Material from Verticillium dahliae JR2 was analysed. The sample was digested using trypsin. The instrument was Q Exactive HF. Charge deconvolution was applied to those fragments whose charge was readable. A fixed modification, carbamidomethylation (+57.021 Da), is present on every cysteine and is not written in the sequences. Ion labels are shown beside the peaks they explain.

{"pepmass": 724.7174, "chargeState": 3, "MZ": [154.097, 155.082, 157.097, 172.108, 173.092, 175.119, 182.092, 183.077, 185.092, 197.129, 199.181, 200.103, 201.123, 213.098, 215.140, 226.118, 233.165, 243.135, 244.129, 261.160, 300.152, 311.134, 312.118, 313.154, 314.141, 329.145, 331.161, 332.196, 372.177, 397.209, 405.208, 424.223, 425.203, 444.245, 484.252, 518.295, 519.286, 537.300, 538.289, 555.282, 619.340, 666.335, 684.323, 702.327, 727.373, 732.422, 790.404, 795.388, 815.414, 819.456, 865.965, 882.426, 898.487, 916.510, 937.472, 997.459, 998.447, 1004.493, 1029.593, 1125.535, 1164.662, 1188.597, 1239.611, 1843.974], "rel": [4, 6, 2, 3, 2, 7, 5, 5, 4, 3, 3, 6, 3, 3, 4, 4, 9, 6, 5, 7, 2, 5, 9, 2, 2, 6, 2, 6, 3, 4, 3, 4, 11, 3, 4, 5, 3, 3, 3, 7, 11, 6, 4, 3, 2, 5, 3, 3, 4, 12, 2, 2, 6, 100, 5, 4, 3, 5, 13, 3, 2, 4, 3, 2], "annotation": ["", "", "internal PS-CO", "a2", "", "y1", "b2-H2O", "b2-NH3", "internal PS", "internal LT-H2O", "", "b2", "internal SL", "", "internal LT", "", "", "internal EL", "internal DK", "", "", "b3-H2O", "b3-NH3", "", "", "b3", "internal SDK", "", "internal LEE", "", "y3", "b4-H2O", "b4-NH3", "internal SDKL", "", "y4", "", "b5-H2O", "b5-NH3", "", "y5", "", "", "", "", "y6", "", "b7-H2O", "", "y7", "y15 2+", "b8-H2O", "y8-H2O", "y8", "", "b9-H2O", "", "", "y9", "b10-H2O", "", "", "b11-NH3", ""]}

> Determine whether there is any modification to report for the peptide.
No.

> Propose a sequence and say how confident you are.
QAELLEESDKLPSLTLTER
Reliability: almost certain

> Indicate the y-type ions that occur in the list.
y1, y3, y4, y5, y6, y7, y8, y9 and y15.

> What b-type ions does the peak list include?
b2 and b3.

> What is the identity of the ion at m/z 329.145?
The ion b3 gives the peak at m/z 329.145; it corresponds to the first 3 residues (QAE), charge 1+.